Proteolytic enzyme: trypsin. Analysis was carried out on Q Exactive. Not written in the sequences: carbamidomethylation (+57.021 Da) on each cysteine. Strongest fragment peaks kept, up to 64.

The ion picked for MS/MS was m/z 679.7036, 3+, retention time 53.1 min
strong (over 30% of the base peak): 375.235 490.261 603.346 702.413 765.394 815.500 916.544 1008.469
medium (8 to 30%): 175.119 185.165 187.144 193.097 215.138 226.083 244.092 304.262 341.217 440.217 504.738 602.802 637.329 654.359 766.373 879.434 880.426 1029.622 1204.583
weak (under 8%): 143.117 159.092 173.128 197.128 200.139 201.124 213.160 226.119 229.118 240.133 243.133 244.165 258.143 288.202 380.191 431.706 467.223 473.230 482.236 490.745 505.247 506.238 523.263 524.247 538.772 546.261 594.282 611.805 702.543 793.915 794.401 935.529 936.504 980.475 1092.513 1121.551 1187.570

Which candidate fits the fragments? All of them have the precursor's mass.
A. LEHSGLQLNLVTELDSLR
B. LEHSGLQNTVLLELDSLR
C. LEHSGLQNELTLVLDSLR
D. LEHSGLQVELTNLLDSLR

The answer is C. A count of matched b and y ions gives 11 for A, 15 for B, 21 for C and 11 for D.

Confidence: near certain
Labelled peaks: y1+ = 175.119 | y2+ = 288.202 | y3+ = 375.235 | y4+ = 490.261 | y5+ = 603.346 | y6+ = 702.413 | y7+ = 815.500 | y8+ = 916.544 | y9+ = 1029.622 | b2+ = 243.133 | b3+ = 380.191 | b4+ = 467.223 | b5+ = 524.247 | b6+ = 637.329 | b7+ = 765.394 | b8+ = 879.434 | b8++ = 440.217 | b9+ = 1008.469 | b9++ = 504.738 | b10+ = 1121.551 | b11++ = 611.805 | y4-NH3+ = 473.230 | b5-H2O+ = 506.238 | b8-NH3++ = 431.706 | b11-H2O+ = 1204.583 | b11-H2O++ = 602.802 | a2+ = 215.138 | a9+ = 980.475 | SL-CO internal = 173.128 | LV-CO internal = 185.165 | SL internal = 201.124 | LV internal = 213.160 | NE-H2O internal = 226.083 | LD internal = 229.118 | SGL-H2O internal = 240.133 | NE internal = 244.092 | SGL internal = 258.143